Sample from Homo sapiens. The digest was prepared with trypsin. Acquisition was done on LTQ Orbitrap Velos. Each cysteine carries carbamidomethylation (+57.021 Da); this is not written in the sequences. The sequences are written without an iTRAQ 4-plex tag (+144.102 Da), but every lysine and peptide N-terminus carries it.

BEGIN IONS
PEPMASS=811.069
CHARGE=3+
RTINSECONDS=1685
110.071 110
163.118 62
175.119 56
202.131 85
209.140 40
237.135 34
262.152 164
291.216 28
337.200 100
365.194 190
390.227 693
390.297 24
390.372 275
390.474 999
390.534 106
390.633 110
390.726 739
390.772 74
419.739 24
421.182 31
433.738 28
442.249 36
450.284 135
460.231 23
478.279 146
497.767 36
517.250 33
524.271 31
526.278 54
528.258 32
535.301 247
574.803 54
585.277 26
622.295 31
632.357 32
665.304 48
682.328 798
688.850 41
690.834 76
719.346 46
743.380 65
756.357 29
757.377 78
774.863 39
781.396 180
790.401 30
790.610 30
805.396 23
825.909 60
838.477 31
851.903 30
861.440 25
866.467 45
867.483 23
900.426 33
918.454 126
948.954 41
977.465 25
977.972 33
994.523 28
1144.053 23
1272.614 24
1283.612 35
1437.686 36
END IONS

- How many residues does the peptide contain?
  21 amino acid residues.

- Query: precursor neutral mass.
  2430.185 Da, i.e. (m/z − 1.00728) × 3.

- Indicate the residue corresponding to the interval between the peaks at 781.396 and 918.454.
  They sit 137.058 apart, and that matches histidine (H) (residue mass 137.059).

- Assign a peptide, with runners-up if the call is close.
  {"GYLGPPHQGPPMHHVPGHESR": "firm, 99%"}

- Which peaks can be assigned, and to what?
  110.07: H immonium, 175.12: y1, 202.13: b1, 209.14: internal HV-CO, 237.14: internal HV, 262.15: y2, 337.20: a2, 365.19: b2, 421.18: internal PGHE, 433.74: b7^2, 450.28: a3, 460.23: internal PPHQ, 478.28: b3, 497.77: b8^2, 517.25: internal PPHQG, 526.28: b9^2, 528.26: y4, 535.30: b4, 574.80: b10^2, 585.28: y5, 632.36: b5, 665.30: y6-NH3, 682.33: y6, 688.85: b12^2, 690.83: y12^2, 719.35: y13^2, 757.38: b13^2, 774.86: y14-NH3^2, 781.40: y7, 805.40: prec-NH3^3, 825.91: b14^2, 838.48: a7, 851.90: y15^2, 866.47: b7, 867.48: b7 M+1, 900.43: y16^2, 918.45: y8, 948.95: y17^2, 977.47: y18^2, 977.97: y18^2 M+1, 994.52: b8, 1283.61: y11, 1437.69: y13

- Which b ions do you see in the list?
  b1, b2, b3, b4, b5, b7, b8, b9, b10, b12, b13 and b14.

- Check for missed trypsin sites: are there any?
  No missed cleavages.

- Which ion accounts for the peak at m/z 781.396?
  At m/z 781.396 the ion is y7, which denotes the last 7 residues (VPGHESR), charge 1+.